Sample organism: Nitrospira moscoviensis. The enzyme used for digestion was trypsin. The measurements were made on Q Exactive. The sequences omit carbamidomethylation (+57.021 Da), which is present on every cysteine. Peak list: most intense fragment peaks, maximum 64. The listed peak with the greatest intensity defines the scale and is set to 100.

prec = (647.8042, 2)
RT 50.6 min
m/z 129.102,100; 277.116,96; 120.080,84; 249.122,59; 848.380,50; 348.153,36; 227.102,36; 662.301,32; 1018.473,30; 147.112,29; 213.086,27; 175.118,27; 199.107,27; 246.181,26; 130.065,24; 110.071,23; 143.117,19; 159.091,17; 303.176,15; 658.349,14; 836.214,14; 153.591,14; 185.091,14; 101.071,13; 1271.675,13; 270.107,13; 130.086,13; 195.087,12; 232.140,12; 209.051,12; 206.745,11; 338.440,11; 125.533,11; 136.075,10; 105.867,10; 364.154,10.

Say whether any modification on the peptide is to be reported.
The answer is no.

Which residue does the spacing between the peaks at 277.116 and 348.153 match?
The difference is 71.037, which corresponds to alanine (A), residue mass 71.037.

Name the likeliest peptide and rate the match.
FEAVWTEEQR
Certainty: near certain

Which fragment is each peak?
101.071 Imm-Q; 120.080 Imm-F; 159.091 Imm-W; 175.118 y1; 249.122 a2; 277.116 b2; 303.176 y2; 348.153 b3; 662.301 y5; 848.380 y6; 1018.473 y8

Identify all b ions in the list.
b2 and b3.